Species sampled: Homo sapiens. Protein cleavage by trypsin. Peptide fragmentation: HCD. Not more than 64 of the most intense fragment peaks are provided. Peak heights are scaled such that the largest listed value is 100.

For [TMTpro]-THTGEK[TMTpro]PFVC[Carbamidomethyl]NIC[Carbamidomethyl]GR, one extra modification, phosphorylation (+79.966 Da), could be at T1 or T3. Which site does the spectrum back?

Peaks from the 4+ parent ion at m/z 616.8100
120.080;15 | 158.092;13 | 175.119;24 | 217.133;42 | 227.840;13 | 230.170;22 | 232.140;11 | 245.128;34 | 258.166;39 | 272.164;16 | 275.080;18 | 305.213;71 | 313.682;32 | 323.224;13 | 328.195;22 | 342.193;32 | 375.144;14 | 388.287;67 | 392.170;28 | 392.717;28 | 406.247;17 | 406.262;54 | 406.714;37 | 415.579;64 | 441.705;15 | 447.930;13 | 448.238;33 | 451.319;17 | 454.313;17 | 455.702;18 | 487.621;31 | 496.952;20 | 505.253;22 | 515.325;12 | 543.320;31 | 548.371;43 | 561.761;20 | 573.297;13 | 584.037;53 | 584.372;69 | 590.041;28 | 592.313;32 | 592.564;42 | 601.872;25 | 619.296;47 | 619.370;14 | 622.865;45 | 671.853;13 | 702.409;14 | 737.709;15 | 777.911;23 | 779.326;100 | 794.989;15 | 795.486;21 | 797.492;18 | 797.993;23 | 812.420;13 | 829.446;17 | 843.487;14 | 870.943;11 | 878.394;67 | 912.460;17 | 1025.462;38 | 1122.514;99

The signal assigned to b2^2+ at 272.164, b1 at 406.262 and b2 at 543.320 is compatible with T3 and not with T1. The position is T3, as in [TMTpro]-THT[Phospho]GEK[TMTpro]PFVC[Carbamidomethyl]NIC[Carbamidomethyl]GR.

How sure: 99%
Fragment ions: 779.326: y6, 1122.514: y9, 305.213: whole tag, 878.394: y7, 406.262: b1, 619.296: y5, 622.865: b6-H3PO4^2+, 592.564: precursor-H3PO4^4+ M+1, 217.133: int PF-CO, 1025.462: y8, 406.714: b5-H3PO4^2+, 245.128: int PF, 448.238: b6^3+, 313.682: b3-H3PO4^2+, 592.313: precursor-H3PO4^4+, 342.193: b4-H3PO4^2+, 543.320: b2, 392.170: y3, 175.119: y1, 777.911: y10^2+, 505.253: y4, 561.761: y9^2+, 455.702: b5^2+, 275.080: int C[Carbamidomethyl]N, 912.460: y13-H3PO4^2+, 272.164: b2^2+, 120.080: Imm-F, 619.370: int GEK[TMTpro], 375.144: y3-NH3, 812.420: b5-H3PO4, 158.092: y1-NH3, 671.853: b6^2+, 515.325: a2, 232.140: y2, 870.943: y12^2+